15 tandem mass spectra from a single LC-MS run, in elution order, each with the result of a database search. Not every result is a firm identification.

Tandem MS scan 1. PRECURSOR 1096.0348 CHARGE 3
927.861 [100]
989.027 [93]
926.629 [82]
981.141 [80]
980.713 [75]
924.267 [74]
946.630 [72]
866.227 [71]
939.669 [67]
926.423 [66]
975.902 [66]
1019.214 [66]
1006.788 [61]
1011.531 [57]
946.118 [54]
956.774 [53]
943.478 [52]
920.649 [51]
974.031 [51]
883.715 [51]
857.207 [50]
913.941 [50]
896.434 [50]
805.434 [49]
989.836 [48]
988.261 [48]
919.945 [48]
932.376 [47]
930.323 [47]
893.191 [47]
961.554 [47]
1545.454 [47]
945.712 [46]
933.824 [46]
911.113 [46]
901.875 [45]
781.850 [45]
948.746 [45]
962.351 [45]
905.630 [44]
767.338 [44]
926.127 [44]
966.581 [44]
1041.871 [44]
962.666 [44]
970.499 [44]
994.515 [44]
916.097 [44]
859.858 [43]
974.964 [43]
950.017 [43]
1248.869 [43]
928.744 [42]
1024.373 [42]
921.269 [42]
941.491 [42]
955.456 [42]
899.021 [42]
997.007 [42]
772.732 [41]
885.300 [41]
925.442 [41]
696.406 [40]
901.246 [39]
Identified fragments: none
Potential peptides: no confident match

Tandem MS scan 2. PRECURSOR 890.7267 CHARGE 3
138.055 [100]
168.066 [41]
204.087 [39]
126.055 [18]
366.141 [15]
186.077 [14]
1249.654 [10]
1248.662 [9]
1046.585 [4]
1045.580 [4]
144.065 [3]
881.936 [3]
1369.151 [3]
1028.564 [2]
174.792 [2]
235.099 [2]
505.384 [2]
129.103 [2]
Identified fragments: none
Potential peptides: none found

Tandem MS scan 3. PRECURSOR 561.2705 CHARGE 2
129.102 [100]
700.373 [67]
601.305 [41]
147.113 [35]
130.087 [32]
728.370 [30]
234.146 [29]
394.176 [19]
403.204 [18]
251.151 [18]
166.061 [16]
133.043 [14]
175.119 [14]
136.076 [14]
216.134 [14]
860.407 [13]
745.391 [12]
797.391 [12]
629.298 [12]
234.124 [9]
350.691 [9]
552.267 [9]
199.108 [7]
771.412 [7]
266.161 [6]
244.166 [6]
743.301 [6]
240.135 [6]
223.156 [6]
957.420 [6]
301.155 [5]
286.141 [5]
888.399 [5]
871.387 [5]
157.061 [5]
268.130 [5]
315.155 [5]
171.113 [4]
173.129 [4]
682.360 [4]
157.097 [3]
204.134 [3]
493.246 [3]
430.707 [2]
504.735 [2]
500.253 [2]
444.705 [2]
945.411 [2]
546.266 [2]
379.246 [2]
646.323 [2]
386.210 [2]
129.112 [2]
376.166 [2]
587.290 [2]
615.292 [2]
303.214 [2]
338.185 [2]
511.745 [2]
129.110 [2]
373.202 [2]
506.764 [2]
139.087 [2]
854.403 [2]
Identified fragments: none
Potential peptides: no peptide assigned

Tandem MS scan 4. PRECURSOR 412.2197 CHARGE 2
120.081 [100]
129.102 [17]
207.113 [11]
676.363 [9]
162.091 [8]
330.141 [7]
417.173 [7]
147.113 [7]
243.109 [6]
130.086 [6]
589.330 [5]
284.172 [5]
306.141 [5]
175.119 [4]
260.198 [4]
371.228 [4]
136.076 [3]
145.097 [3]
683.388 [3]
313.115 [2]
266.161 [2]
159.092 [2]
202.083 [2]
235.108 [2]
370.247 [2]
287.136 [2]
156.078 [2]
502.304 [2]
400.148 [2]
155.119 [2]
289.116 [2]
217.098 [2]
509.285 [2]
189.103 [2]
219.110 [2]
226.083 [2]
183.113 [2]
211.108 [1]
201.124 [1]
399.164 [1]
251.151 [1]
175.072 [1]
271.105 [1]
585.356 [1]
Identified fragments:
* 147.113 = y1 +K
* 260.198 = y2 +I
* 502.304 = y4 +NQ
* 589.330 = y5 +S
* 676.363 = y6 +S
* 235.108 = b2 +FS
* 129.102 = y1-18
* 130.086 = y1-17
* 370.247 = y3-18
* 371.228 = y3-17
* 217.098 = b2-18
* 207.113 = a2
* 175.072 = int(SS)
* 202.083 = int(SN)
* 243.109 = int(NQ)
* 271.105 = int(SSN-18)
* 289.116 = int(SSN)
* 330.141 = int(SNQ)
* 417.173 = int(SSNQ)
* 120.081 = imm(F)
Potential peptides:
  FSSNQIK: very likely, 85%
Precursor mass error: +1.6 ppm | Bonds covered: 5 of 6

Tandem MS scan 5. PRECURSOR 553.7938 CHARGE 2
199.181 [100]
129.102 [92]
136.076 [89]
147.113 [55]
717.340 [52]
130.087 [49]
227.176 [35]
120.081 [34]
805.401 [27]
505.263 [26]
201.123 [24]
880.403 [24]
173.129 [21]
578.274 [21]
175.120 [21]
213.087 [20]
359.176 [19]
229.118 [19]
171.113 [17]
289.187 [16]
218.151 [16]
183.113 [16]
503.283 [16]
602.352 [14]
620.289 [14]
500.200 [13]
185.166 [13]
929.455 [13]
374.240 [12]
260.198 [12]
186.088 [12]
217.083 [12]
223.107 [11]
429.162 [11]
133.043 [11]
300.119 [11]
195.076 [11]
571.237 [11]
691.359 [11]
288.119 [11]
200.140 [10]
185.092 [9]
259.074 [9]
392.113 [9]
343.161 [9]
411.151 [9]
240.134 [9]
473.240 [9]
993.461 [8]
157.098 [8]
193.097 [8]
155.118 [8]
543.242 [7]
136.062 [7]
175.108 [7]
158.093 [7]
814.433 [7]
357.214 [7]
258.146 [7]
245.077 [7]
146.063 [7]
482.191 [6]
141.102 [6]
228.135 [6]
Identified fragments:
* 147.113 = y1 +K
* 218.151 = y2 +A
* 289.187 = y3 +A
* 505.263 = y5 +SE
* 620.289 = y6 +D
* 717.340 = y7 +P
* 359.176 = y7^2+
* 880.403 = y8 +Y
* 227.176 = b2 +II
* 129.102 = y1-18
* 130.087 = y1-17
* 200.140 = y2-18
* 201.123 = y2-17
* 199.181 = a2
* 185.092 = int(PD-28)
* 213.087 = int(PD)
* 217.083 = int(SE)
* 288.119 = int(SEA)
* 300.119 = int(PDS)
* 429.162 = int(PDSE)
* 500.200 = int(PDSEA)
* 571.237 = int(PDSEAA)
* 136.076 = imm(Y)
Potential peptides:
  IIYPDSEAAK: very likely, 90%
Precursor mass error: +6.8 ppm | Bonds covered: 7 of 9

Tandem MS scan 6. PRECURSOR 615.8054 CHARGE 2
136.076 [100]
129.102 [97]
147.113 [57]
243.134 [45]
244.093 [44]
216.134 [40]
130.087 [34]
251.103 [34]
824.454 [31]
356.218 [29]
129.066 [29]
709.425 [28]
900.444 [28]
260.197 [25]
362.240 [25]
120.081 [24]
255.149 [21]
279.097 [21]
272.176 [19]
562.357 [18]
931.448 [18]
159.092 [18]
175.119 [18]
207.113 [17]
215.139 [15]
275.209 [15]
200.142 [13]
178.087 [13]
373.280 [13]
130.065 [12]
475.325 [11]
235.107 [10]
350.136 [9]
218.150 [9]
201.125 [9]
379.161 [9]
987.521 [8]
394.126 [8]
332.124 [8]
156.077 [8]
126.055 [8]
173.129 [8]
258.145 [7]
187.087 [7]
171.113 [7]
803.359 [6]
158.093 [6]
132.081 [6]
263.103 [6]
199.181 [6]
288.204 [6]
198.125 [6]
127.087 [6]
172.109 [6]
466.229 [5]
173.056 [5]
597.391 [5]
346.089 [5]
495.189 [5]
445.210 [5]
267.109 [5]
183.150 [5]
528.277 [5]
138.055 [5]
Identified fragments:
* 147.113 = y1 +K
* 275.209 = y2 +K
* 362.240 = y3 +S
* 475.325 = y4 +I
* 562.357 = y5 +S
* 709.425 = y6 +F
* 824.454 = y7 +D
* 987.521 = y8 +Y
* 129.066 = b2 +AG
* 244.093 = b3 +D
* 129.102 = y1-18
* 130.087 = y1-17
* 332.124 = int(DFS-18)
* 350.136 = int(DFS)
* 394.126 = int(DYD)
* 120.081 = imm(F)
* 136.076 = imm(Y)
Potential peptides:
  AGDYDFSISKK: near certain, 99%
Precursor mass error: +2.8 ppm | Bonds covered: 9 of 10

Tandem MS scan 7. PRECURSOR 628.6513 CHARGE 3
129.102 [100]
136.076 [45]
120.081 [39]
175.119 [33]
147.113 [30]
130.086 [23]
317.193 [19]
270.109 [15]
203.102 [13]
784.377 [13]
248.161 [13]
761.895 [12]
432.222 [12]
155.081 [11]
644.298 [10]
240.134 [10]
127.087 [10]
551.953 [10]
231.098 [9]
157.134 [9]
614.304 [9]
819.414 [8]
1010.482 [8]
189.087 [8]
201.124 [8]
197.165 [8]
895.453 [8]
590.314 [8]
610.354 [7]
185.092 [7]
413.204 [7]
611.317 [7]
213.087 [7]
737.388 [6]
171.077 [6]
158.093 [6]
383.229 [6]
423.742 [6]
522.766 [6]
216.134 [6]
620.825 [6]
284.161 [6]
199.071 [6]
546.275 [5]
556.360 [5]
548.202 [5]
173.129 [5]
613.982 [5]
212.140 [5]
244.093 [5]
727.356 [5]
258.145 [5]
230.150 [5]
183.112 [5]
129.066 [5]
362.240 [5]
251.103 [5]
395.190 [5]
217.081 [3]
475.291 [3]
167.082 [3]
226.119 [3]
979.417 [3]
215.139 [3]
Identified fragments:
* 147.113 = y1 +K
* 248.161 = y2 +T
* 475.291 = y4 +NL
* 590.314 = y5 +D
* 737.388 = y6 +F
* 895.453 = y8 +GT
* 1010.482 = y9 +D
* 129.102 = y1-18
* 130.086 = y1-17
* 230.150 = y2-18
* 546.275 = y10-18^2+
* 120.081 = imm(F)
Potential peptides:
  KIEKM(+15.99)EVDGTFDNLTK: very likely, 90%
Precursor mass error: -1.4 ppm | Bonds covered: 7 of 15

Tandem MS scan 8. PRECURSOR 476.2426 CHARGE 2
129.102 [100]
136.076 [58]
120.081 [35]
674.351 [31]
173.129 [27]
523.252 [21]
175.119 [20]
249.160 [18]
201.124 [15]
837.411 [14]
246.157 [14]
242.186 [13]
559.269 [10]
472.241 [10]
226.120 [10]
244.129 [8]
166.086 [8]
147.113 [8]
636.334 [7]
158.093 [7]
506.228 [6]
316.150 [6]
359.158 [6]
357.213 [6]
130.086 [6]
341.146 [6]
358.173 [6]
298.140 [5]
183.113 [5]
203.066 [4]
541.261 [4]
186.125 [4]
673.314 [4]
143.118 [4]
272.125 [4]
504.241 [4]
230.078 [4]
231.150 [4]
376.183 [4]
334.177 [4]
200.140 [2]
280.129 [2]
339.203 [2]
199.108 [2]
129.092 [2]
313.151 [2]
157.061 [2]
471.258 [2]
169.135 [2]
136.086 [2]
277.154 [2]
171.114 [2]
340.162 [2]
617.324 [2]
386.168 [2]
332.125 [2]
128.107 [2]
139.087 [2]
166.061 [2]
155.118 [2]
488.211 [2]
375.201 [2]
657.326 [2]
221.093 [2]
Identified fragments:
* 166.086 = y1 +F
* 280.129 = y2 +N
* 523.252 = y4 +KD
* 636.334 = y5 +I
* 376.183 = y6^2+ +D
* 201.124 = b2 +IS
* 316.150 = b3 +D
* 506.228 = y4-17
* 183.113 = b2-18
* 298.140 = b3-18
* 173.129 = a2
* 357.213 = int(DIK)
* 358.173 = int(KDN)
* 471.258 = int(IKDN)
* 472.241 = int(DIKD)
* 120.081 = imm(F)
Potential peptides:
  ISDIKDNF: likely, 75%

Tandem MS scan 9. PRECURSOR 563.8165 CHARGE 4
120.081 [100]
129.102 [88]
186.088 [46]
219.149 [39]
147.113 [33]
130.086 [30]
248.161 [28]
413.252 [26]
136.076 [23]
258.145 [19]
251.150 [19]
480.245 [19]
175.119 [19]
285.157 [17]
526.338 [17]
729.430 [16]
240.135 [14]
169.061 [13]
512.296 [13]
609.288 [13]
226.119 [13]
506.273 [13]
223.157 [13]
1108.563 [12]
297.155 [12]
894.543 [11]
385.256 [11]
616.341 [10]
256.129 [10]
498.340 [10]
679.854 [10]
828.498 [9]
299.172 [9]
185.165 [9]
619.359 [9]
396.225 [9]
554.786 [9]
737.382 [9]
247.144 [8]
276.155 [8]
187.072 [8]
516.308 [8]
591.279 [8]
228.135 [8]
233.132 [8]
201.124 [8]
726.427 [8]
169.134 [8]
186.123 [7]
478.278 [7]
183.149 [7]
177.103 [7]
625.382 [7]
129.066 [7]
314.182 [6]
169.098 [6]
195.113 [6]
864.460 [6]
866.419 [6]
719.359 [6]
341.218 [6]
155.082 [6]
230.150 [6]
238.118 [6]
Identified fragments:
* 147.113 = y1 +K
* 276.155 = y2 +E
* 480.245 = y4 +GF
* 609.288 = y5 +E
* 737.382 = y6 +K
* 1108.563 = y10
* 554.786 = y10^2+
* 679.854 = y12^2+ +HL
* 186.123 = b2 +KG
* 314.182 = b3 +Q
* 413.252 = b4 +V
* 526.338 = b5 +I
* 894.543 = b9
* 516.308 = b10^2+ +H
* 129.102 = y1-18
* 130.086 = y1-17
* 258.145 = y2-18
* 591.279 = y5-18
* 169.098 = b2-17
* 297.155 = b3-17
* 396.225 = b4-17
* 385.256 = a4
* 498.340 = a5
* 238.118 = int(PGT-18)
* 256.129 = int(PGT)
* 285.157 = int(GQV)
* 341.218 = int(QVI)
* 506.273 = int(PGTLH)
* 619.359 = int(PGTLHL)
* 120.081 = imm(F)
Potential peptides:
  KGQVIPGTLHLGSLNKEGFEK: near certain, 99%
Precursor mass error: +2.0 ppm | Bonds covered: 12 of 20

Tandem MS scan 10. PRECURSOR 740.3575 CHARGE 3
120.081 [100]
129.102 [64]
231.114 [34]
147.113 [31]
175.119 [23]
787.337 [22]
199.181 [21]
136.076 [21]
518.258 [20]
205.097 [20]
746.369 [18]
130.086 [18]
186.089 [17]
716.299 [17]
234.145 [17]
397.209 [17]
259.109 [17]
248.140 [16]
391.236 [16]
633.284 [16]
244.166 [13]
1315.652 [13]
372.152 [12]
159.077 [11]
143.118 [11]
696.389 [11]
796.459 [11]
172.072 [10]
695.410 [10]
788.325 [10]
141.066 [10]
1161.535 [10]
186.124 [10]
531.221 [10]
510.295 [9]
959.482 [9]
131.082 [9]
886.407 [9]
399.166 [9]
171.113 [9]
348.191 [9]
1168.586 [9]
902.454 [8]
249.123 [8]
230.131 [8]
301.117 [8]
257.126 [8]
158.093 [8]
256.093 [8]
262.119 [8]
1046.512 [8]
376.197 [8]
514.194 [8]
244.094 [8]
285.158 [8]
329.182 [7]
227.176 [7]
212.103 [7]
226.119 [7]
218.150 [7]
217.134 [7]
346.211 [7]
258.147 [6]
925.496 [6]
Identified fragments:
* 147.113 = y1 +K
* 234.145 = y2 +S
* 397.209 = y3 +Y
* 510.295 = y4 +I
* 695.410 = y6 +GK
* 796.459 = y7 +T
* 925.496 = y8 +E
* 1168.586 = y10 +NE
* 1315.652 = y11 +F
* 129.102 = y1-18
* 130.086 = y1-17
* 259.109 = b2-17
* 531.221 = b5-18
* 716.299 = b7-18
* 787.337 = b8-18
* 788.325 = b8-17
* 886.407 = b9-18
* 248.140 = a2
* 257.126 = int(ANA)
* 285.158 = int(NAV)
* 301.117 = int(DAN)
* 372.152 = int(DANA)
* 120.081 = imm(F)
* 136.076 = imm(Y)
Potential peptides:
  QFGTDANAVFNEETGKIYSK: very likely, 90%
Precursor mass error: -1.6 ppm | Bonds covered: 9 of 19
Likely interfering peptide: FGLDSGGVLDGDQAK (2+, m/z 739.86): b2 205.097, y2 218.150, y3 346.211, y5 518.258, y6 633.284, y7 746.369, y9 902.454, y10 959.482, y11 1046.512, y12 1161.535

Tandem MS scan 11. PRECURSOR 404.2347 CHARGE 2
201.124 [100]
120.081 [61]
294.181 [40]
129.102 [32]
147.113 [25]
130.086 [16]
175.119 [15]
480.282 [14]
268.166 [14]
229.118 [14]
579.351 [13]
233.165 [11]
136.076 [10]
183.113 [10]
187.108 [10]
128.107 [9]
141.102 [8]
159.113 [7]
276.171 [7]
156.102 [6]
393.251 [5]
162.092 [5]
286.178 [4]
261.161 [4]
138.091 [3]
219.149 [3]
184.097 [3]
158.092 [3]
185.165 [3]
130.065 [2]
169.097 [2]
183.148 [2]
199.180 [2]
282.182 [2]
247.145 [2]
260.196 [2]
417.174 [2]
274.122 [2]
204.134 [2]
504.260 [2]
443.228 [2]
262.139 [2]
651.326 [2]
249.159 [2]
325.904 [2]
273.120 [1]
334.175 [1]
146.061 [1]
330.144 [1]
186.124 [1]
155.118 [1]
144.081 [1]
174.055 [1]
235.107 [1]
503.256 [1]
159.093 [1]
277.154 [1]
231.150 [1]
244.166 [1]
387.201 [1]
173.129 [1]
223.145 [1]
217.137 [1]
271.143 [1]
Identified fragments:
* 147.113 = y1 +K
* 294.181 = y2 +F
* 393.251 = y3 +V
* 480.282 = y4 +S
* 579.351 = y5 +V
* 229.118 = b2 +DL
* 129.102 = y1-18
* 130.086 = y1-17
* 276.171 = y2-18
* 277.154 = y2-17
* 201.124 = a2
* 159.113 = int(VS-28)
* 169.097 = int(VS-18)
* 187.108 = int(VS)
* 219.149 = int(VF-28)
* 247.145 = int(VF)
* 268.166 = int(VSV-18)
* 286.178 = int(VSV)
* 334.175 = int(SVF)
* 120.081 = imm(F)
Potential peptides:
  DLVSVFK: very likely, 85%
Precursor mass error: +1.3 ppm | Bonds covered: 5 of 6

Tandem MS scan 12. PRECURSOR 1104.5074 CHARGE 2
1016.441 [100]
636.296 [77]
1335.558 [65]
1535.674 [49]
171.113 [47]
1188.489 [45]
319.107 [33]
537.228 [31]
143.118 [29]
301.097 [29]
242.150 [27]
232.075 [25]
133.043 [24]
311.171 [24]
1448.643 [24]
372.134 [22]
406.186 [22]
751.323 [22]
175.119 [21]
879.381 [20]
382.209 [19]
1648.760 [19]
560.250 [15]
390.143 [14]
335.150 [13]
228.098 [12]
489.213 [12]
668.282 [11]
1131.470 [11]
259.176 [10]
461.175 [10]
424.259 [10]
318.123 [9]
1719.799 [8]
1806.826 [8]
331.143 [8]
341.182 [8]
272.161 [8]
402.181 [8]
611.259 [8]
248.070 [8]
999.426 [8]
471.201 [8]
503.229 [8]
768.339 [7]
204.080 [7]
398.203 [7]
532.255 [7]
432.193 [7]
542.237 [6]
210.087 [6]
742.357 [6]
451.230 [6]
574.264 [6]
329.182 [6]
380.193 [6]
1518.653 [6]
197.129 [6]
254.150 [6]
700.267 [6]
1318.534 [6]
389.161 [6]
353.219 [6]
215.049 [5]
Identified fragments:
* 175.119 = y1 +R
* 335.150 = y2 +C(+57.02)
* 406.186 = y3 +A
* 537.228 = y4 +M
* 636.296 = y5 +V
* 751.323 = y6 +D
* 879.381 = y7 +Q
* 1016.441 = y8 +H
* 1131.470 = y9 +D
* 1188.489 = y10 +G
* 1335.558 = y11 +F
* 668.282 = y11^2+
* 1448.643 = y12 +I
* 1535.674 = y13 +S
* 768.339 = y13^2+
* 1648.760 = y14 +L
* 1719.799 = y15 +A
* 1806.826 = y16 +S
* 171.113 = b2 +AV
* 242.150 = b3 +A
* 402.181 = b4 +C(+57.02)
* 489.213 = b5 +S
* 560.250 = b6 +A
* 318.123 = y2-17
* 389.161 = y3-17
* 1318.534 = y11-17
* 1518.653 = y13-17
* 471.201 = b5-18
* 542.237 = b6-18
* 742.357 = b8-18
* 143.118 = a2
* 532.255 = a6
* 204.080 = int(AC(+57.02)-28)
* 232.075 = int(AC(+57.02))
* 248.070 = int(C(+57.02)S)
* 254.150 = int(SAL-18)
* 272.161 = int(SAL)
* 301.097 = int(AC(+57.02)S-18)
* 319.107 = int(AC(+57.02)S)
* 331.143 = int(VAC(+57.02))
* 390.143 = int(AC(+57.02)SA)
* 432.193 = int(C(+57.02)SAL)
* 133.043 = imm(C(cam))
Potential peptides:
  AVAC(+57.02)SALSIFGDHQDVMAC(+57.02)R: near certain, 99%
Precursor mass error: +3.7 ppm | Bonds covered: 18 of 19

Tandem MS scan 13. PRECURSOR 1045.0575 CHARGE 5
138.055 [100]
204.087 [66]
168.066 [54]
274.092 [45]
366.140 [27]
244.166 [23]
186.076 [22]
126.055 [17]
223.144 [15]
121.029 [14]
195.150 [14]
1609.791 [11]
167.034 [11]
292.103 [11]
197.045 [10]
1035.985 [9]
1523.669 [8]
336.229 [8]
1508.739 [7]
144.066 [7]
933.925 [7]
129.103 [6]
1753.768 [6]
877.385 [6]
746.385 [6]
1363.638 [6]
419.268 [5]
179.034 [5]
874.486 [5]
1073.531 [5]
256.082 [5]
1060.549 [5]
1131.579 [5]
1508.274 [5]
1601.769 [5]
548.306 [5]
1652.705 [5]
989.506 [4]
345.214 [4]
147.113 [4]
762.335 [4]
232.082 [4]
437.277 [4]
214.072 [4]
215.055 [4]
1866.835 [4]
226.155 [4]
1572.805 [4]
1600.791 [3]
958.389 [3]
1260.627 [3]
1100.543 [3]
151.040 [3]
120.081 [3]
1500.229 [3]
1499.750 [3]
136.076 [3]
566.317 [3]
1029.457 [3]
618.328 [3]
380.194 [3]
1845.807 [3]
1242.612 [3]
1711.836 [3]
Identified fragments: none
Potential peptides: no peptide assigned

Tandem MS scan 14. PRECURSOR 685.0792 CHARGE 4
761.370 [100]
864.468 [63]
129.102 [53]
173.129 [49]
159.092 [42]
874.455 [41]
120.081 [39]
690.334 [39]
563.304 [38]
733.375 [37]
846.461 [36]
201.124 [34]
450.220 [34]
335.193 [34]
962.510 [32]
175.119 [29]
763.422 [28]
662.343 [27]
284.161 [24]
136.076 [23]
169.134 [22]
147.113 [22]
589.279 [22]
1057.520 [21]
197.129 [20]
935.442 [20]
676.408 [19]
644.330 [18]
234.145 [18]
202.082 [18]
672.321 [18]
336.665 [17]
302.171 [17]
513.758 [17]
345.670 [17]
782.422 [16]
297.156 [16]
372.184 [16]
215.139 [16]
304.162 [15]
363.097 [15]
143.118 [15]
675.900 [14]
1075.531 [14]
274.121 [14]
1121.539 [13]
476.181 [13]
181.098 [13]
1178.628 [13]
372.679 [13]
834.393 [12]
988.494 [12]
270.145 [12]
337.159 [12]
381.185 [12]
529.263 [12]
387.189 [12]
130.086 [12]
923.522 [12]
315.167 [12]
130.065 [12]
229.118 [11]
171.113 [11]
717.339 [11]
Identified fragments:
* 175.119 = y1 +R
* 304.162 = y2 +E
* 662.343 = y5 +TKE
* 834.393 = y7 +GD
* 935.442 = y8 +T
* 201.124 = b2 +IS
* 644.330 = y5-18
* 173.129 = a2
* 136.076 = imm(Y)
* 159.092 = imm(W)
Potential peptides:
  ISLTGLDWPVM(+15.99)YSHWTGDTKEER: very likely, 90%
Precursor mass error: +0.8 ppm | Bonds covered: 6 of 22

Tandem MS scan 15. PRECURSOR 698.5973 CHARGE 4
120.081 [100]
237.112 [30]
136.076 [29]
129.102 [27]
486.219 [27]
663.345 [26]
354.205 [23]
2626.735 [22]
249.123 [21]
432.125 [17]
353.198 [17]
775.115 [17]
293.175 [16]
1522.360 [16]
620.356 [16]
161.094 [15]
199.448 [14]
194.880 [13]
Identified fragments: none
Potential peptides: no reliable match

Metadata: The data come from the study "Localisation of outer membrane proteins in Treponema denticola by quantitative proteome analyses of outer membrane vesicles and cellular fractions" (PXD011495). Organism: Treponema denticola ATCC 35405. Sample conditions: strain: ATCC 35405. Protease for the digest: trypsin. Fragmentation by HCD; spectra measured on Q Exactive.